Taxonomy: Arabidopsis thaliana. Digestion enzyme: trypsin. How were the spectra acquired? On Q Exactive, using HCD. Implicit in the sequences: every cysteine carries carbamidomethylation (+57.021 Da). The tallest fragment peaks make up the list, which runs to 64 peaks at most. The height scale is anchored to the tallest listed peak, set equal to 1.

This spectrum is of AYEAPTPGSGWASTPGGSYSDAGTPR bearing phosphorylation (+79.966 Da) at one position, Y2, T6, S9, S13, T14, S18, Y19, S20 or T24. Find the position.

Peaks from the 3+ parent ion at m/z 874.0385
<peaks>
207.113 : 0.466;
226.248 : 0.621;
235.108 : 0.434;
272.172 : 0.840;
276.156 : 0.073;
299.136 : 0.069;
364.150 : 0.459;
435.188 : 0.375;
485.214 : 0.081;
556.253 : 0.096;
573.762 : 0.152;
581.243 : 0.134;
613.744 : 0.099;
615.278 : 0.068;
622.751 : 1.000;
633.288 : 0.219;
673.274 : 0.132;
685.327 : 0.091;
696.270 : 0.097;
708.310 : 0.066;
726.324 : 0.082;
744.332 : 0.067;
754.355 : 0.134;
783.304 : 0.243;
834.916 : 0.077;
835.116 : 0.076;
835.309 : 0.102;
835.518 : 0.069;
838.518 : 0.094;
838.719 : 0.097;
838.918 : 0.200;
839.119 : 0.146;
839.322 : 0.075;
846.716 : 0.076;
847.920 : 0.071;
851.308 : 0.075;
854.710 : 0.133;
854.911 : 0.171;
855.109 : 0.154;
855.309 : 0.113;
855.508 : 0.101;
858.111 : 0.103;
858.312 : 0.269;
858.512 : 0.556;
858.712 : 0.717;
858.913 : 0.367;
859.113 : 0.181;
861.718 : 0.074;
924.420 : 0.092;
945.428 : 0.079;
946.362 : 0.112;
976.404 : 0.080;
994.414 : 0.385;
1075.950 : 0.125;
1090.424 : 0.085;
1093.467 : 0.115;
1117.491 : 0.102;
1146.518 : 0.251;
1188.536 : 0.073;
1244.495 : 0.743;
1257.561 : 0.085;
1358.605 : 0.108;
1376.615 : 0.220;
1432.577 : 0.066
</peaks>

T24 carries the modification: AYEAPTPGSGWASTPGGSYSDAGT[Phospho]PR. Ion evidence (y5 at 581.243 and y6 at 696.270) fits T24, not S20. Agreement with y5 at 581.243, y6 at 696.270 and y7 at 783.304 is found for T24 but not for Y19. Take y5 at 581.243, y7 at 783.304 and y8 at 946.362: this evidence fits T24 and not S18.

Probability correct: 0.99
Peak annotations: 207.113: a2, 235.108: b2, 272.172: y2, 299.136: PGSG internal, 364.150: b3, 435.188: b4, 485.214: PGSGW internal, 556.253: PGSGWA internal, 573.762: y12-98^2+, 581.243: y5, 613.744: y12-18^2+, 615.278: b6-18, 622.751: y12^2+, 633.288: b6, 673.274: y13^2+, 685.327: y7-98, 696.270: y6, 783.304: y7, 945.428: y20-98^2+, 946.362: y8, 994.414: y20^2+, 1090.424: y10, 1093.467: y22^2+, 1117.491: b11, 1146.518: y12-98, 1188.536: b12, 1244.495: y12, 1257.561: b13-18, 1358.605: b14-18, 1376.615: b14, 1432.577: y14